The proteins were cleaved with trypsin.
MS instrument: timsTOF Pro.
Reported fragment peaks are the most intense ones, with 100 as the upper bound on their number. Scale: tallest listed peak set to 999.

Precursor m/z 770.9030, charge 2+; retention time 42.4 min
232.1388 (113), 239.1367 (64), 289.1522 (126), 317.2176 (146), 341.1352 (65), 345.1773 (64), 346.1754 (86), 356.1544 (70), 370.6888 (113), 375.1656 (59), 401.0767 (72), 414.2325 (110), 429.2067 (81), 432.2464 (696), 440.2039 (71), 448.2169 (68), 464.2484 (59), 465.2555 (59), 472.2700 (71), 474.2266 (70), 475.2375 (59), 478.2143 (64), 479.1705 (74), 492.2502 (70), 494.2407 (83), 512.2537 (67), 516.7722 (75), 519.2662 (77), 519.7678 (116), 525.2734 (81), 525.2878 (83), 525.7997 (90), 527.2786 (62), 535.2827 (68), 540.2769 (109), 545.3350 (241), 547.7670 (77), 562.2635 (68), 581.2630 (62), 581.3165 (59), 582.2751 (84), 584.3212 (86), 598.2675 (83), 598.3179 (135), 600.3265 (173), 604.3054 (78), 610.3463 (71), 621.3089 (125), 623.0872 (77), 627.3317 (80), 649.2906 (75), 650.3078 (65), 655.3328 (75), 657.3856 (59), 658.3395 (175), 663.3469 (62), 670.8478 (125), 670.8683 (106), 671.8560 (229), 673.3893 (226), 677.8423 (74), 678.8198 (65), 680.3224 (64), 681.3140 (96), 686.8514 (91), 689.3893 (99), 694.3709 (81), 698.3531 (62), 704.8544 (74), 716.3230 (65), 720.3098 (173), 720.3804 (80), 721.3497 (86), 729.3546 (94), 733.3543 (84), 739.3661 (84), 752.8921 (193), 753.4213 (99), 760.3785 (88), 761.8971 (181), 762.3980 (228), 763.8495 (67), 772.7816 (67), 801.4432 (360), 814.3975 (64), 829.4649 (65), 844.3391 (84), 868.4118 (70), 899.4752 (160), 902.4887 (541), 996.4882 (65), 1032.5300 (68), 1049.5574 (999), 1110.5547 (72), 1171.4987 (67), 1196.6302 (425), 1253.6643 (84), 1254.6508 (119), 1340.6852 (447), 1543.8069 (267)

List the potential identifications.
{"TVSGFFTQQLN(deam)GLK": 0.99}

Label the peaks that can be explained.
317.2176 is y3, 345.1773 is b4, 414.2325 is y4-H2O, 432.2464 is y4, 464.2484 is a5, 474.2266 is b5-H2O, 492.2502 is b5, 516.7722 is y9-NH3²⁺, 525.2878 is y9²⁺, 545.3350 is y5, 621.3089 is b6-H2O, 627.3317 is y11²⁺, 670.8478 is y12²⁺, 673.3893 is y6, 720.3804 is y13²⁺, 761.8971 is p-H2O²⁺, 762.3980 is p-NH3²⁺, 801.4432 is y7, 868.4118 is b8, 902.4887 is y8, 996.4882 is b9, 1032.5300 is y9-NH3, 1049.5574 is y9, 1196.6302 is y10, 1253.6643 is y11, 1340.6852 is y12

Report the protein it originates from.
Acetylornithine aminotransferase 2 (argD2, Q9A652), residues 312 to 325.

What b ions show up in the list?
b4, b5, b8 and b9.